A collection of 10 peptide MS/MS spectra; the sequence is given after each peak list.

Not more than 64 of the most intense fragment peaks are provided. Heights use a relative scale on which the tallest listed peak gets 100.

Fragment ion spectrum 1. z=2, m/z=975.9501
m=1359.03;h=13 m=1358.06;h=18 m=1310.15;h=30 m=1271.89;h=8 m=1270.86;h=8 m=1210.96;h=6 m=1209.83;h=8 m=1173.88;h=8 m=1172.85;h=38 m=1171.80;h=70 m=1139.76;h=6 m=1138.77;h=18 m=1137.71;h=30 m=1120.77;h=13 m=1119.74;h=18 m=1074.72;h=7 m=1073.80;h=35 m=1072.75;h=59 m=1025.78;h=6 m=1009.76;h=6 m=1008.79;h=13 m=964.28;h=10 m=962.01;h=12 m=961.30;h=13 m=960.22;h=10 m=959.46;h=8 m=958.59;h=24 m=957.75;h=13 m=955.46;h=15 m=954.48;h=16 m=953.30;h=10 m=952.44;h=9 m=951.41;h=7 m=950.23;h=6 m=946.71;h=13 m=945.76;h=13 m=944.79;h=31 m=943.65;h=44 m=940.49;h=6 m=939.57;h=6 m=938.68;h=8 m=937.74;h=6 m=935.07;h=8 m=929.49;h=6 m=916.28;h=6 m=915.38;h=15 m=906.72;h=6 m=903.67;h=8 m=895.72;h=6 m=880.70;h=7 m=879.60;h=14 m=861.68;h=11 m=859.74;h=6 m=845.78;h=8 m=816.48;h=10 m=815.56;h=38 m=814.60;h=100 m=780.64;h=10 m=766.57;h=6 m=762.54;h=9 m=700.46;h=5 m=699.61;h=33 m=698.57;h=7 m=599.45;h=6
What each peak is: {"y7": 814.60, "y8": 943.65, "y9": 1072.75, "y10": 1171.80, "y11": 1270.86, "b7": 780.64, "b8": 879.60, "b9": 1008.79, "b10": 1137.71, "b7-H2O": 762.54, "b8-H2O": 861.68, "b10-H2O": 1119.74, "y7 M+1": 815.56, "b8 M+1": 880.70, "y8 M+1": 944.79, "b9 M+1": 1009.76, "y9 M+1": 1073.80, "b10-H2O M+1": 1120.77, "b10 M+1": 1138.77, "y10 M+1": 1172.85}
Possible identities:
  ISDDYSVVEEPENGEIR	strong, 90%

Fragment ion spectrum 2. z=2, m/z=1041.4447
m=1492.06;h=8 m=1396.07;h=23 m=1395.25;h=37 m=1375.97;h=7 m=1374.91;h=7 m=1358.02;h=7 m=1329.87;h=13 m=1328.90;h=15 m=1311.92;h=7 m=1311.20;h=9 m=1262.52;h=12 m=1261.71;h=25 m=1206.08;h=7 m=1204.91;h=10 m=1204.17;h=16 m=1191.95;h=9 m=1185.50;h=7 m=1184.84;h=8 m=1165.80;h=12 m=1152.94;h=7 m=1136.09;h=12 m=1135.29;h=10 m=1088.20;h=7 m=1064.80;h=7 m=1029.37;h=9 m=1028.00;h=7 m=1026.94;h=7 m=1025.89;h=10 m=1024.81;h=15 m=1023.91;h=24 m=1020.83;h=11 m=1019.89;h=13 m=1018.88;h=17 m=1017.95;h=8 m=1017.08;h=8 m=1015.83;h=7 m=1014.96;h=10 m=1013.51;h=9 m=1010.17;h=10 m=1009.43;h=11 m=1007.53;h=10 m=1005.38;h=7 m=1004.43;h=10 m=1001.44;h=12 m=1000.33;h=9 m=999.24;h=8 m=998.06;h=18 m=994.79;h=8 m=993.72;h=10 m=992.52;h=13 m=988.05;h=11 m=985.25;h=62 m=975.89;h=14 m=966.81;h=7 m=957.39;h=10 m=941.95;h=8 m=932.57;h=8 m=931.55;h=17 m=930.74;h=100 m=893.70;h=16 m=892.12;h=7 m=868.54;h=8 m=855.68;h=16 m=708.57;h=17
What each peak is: {"y7": 708.57, "y8": 855.68, "y10": 1165.80, "y11": 1328.90, "b9": 1064.80, "b11": 1374.91, "y11-NH3": 1311.92, "y11 M+1": 1329.87, "b11 M+1": 1375.97}
Possible identities:
  GGSFQNYYM(+15.99)YFGGTNFGR	strong, 90%

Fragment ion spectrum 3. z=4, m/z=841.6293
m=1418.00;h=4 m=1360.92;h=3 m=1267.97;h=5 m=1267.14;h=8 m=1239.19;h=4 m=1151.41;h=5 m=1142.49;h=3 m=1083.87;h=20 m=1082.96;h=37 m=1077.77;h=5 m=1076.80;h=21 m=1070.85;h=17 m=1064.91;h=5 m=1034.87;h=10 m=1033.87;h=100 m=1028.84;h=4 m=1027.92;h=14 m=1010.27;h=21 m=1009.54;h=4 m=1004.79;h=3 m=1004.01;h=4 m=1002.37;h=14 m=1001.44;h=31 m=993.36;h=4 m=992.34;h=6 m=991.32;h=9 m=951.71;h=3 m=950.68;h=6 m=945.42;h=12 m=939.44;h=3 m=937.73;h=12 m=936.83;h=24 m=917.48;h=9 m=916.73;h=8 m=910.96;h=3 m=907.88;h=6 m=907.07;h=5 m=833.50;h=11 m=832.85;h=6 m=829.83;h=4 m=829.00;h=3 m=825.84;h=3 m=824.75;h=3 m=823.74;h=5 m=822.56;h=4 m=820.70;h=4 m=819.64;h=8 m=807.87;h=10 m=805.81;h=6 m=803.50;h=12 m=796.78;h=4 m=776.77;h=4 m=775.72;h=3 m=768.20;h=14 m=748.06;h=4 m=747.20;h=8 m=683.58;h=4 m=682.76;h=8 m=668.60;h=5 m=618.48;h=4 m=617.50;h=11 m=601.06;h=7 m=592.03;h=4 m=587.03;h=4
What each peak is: {"y5": 617.50, "y7": 819.64, "y18 2+": 936.83, "y19 2+": 1001.44, "y20 2+": 1082.96, "b19 3+ or b12 2+": 682.76, "y5 M+1": 618.48, "y7 M+1": 820.70}
Possible identities:
  HEAGHNWGSSHYEGGGRPEGPTIMSDNQLSR	strong, 90%

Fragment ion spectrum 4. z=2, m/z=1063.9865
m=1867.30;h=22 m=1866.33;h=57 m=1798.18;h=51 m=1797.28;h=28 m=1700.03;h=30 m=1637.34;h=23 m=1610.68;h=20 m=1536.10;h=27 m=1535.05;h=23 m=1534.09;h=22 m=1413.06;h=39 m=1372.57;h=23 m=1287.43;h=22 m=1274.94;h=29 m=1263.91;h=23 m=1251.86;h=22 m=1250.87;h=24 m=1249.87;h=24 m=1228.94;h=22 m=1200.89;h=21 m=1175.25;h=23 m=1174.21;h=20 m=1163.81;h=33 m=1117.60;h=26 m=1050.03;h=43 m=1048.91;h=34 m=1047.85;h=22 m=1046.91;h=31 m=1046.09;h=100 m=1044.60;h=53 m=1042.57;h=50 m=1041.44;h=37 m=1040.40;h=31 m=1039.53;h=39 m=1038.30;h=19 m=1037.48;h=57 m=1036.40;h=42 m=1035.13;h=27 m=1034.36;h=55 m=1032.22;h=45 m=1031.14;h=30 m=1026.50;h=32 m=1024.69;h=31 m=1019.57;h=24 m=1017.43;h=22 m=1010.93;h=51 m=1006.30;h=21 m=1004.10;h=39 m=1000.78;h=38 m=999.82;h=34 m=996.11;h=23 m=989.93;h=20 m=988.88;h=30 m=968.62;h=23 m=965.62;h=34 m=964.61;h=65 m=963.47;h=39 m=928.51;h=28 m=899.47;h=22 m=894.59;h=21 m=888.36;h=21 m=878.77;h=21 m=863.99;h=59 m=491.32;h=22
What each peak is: {"y5": 491.32, "y9": 964.61, "y11": 1249.87, "y12": 1413.06, "y15": 1700.03, "b8": 878.77, "b10": 1163.81, "b11-H2O": 1274.94, "y9 M+1": 965.62}
Possible identities:
  SDKPSSLYWVETQDGGDSR	strong, 90%

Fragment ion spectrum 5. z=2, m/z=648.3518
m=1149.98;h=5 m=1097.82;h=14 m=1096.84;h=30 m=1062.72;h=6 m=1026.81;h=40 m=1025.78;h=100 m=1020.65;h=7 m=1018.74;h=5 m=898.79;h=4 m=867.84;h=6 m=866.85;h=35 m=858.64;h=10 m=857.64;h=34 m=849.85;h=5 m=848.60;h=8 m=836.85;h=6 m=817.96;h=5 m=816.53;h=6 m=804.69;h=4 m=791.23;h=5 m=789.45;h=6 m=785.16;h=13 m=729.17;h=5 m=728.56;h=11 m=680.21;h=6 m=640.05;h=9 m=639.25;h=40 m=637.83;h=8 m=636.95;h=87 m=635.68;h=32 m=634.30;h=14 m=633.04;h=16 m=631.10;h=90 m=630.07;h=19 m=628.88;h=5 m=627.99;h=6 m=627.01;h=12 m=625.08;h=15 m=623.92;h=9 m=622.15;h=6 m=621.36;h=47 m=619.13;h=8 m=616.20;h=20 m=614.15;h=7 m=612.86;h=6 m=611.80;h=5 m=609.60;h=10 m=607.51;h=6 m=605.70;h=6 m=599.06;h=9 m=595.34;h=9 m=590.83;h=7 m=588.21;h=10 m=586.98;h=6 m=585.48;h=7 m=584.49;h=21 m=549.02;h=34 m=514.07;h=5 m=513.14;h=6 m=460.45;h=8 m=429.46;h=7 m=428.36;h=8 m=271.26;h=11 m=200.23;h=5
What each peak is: {"y4": 460.45, "y8": 857.64, "y10": 1025.78, "y11": 1096.84, "y11 2+": 549.02, "b3": 271.26, "b7": 607.51, "precursor-H2O 2+": 639.25, "y8 M+1": 858.64, "y10 M+1": 1026.81, "y11 M+1": 1097.82}
Possible identities:
  AKAPAPANDELAK	very strong, 99%

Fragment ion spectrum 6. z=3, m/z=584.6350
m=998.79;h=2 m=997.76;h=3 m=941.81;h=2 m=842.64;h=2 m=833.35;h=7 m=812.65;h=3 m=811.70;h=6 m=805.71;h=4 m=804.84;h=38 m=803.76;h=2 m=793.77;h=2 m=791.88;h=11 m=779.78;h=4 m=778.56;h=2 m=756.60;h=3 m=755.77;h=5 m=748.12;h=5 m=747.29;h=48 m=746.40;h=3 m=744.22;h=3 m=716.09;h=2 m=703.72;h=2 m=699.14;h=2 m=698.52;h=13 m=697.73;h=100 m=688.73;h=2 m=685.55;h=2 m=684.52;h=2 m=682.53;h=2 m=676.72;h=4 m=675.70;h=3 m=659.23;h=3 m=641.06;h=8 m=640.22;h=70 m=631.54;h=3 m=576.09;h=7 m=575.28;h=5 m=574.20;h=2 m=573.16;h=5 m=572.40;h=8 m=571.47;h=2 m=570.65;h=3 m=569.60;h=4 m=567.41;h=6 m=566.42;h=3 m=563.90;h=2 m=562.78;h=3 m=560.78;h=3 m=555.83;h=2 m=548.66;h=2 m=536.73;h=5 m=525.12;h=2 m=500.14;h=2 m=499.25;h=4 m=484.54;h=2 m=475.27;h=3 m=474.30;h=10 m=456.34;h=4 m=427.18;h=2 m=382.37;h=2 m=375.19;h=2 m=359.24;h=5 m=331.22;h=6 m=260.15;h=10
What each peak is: {"y5": 567.41, "y8": 997.76, "y11 2+": 640.22, "y12 2+": 697.73, "y13 2+": 747.29, "y14 2+": 804.84, "b3": 260.15, "b4": 359.24, "b5": 474.30, "b5 M+1": 475.27, "y8 M+1": 998.79}
Possible identities:
  SGDVDPAIWPFLAAHR	very strong, 99%

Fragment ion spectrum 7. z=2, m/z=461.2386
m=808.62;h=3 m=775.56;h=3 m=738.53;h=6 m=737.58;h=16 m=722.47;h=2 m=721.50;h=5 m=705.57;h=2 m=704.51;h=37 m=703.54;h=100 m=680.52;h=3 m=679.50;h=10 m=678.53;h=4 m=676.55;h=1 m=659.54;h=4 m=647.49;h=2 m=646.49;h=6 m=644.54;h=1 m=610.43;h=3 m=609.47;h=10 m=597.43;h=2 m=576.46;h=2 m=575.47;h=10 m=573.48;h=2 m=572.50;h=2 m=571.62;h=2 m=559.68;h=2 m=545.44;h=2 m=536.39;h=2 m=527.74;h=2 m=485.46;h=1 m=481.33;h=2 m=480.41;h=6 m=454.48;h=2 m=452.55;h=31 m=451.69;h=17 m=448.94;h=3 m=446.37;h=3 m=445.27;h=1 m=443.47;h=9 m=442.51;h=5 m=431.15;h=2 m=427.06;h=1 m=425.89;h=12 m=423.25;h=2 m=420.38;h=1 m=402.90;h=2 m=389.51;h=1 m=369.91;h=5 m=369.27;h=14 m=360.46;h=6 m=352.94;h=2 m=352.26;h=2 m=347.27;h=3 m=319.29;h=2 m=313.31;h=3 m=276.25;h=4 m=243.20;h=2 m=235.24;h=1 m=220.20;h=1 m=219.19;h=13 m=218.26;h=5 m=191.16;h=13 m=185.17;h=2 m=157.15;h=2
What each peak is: {"y2": 218.26, "y4": 446.37, "y5": 575.47, "y6": 646.49, "y7": 703.54, "y7 2+": 352.26, "y8 2+": 425.89, "b2": 219.19, "b3": 276.25, "b4": 347.27, "b8": 775.56, "a2": 191.16, "precursor-H2O 2+": 452.55, "y5 M+1": 576.46, "y6 M+1": 647.49}
Possible identities:
  AFGAEEVAK	very strong, 99%

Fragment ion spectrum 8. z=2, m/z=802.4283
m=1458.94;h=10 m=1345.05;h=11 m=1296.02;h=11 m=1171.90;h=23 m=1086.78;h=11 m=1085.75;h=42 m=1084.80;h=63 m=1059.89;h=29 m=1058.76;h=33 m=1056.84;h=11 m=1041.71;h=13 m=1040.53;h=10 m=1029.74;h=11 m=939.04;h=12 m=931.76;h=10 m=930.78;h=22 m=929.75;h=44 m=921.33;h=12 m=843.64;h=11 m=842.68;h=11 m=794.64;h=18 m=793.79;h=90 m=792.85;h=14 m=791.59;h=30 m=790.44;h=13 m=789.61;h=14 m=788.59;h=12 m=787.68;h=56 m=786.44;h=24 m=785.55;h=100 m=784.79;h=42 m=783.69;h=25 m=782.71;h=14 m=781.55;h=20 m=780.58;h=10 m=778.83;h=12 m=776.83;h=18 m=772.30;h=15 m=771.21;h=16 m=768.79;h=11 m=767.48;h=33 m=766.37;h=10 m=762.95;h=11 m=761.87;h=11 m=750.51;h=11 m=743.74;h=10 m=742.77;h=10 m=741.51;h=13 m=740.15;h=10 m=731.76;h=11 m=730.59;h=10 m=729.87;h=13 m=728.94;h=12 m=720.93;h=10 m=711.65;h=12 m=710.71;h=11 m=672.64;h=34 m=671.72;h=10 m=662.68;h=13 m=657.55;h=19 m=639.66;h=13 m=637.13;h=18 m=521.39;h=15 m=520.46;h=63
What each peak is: {"y4": 520.46, "y7": 842.68, "y8": 929.75, "y9": 1058.76, "y10": 1171.90, "y11 2+": 637.13, "y12 2+": 672.64, "b10": 1084.80, "y6-NH3": 711.65, "y9-NH3": 1041.71, "y5 or b6-H2O": 657.55, "precursor-H2O 2+": 793.79, "y4 M+1": 521.39, "y8 M+1": 930.78, "b10 M+1": 1085.75}
Possible identities:
  FLATLESNAHPIYK	very strong, 99%

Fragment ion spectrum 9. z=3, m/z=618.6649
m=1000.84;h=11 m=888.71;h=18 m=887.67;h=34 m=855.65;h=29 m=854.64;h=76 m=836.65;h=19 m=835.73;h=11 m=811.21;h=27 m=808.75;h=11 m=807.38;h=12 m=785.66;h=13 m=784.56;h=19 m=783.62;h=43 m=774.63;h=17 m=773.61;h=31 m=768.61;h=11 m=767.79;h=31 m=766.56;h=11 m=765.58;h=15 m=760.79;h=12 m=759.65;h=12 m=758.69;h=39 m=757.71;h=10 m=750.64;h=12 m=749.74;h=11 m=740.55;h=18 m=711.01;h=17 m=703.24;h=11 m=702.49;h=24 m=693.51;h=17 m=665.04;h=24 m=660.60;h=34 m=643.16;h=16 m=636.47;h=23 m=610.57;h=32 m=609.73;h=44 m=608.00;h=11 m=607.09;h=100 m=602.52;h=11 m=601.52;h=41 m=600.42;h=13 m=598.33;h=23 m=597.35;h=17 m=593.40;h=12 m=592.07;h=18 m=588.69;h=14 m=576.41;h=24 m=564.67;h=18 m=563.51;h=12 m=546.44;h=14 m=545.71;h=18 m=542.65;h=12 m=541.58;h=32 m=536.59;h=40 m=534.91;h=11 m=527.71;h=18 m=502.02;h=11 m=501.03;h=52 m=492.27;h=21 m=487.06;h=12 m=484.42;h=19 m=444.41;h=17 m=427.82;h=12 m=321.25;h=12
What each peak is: {"y3": 321.25, "y6": 636.47, "y7": 783.62, "y8 2+": 427.82, "y9 2+": 484.42, "y10 2+": 541.58, "b6": 773.61, "b7": 887.67, "b7 2+": 444.41, "b8 2+": 501.03, "b9 2+": 536.59, "b12 2+": 711.01, "b13 2+": 767.79, "b14 2+": 811.21, "y7-H2O": 765.58, "b13-H2O 2+": 758.69, "b11 2+ or b5": 660.60, "y8 or b15 2+": 854.64, "b6 M+1": 774.63, "y7 M+1": 784.56, "b7 M+1": 888.71}
Possible identities:
  FRQDLINIAM(+15.99)TTLSSK	very strong, 99%

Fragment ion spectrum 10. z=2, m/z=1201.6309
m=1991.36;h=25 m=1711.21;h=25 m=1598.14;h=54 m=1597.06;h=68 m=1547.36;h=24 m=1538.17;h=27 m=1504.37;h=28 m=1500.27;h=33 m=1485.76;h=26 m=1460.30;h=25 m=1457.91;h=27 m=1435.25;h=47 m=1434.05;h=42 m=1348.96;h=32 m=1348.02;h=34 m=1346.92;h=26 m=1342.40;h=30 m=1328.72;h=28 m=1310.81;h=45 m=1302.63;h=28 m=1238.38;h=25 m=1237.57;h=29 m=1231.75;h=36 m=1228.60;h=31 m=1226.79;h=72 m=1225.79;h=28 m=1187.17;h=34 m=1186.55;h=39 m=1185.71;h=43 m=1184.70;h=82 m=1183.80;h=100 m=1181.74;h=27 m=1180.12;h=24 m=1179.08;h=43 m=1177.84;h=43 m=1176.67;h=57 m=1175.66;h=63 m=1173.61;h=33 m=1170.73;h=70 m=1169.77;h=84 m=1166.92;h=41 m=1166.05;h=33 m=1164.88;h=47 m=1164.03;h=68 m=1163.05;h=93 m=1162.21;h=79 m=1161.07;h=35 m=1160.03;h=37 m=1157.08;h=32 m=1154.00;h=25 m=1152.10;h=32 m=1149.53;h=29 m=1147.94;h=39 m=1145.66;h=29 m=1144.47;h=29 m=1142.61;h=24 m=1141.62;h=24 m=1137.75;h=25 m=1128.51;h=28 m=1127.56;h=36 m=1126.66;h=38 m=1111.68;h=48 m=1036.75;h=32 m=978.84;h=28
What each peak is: {"y9": 1036.75, "y11-H2O": 1328.72}
Possible identities:
  LLGQPIALYSFYTFANMPEVK	strong, 90%

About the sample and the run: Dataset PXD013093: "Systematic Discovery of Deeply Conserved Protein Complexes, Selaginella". The sample material stems from Selaginella moellendorffii. Cleaved with trypsin. These spectra were measured on Orbitrap Fusion Lumos. Fragments were measured at unit resolution, so match them within 0.5 m/z.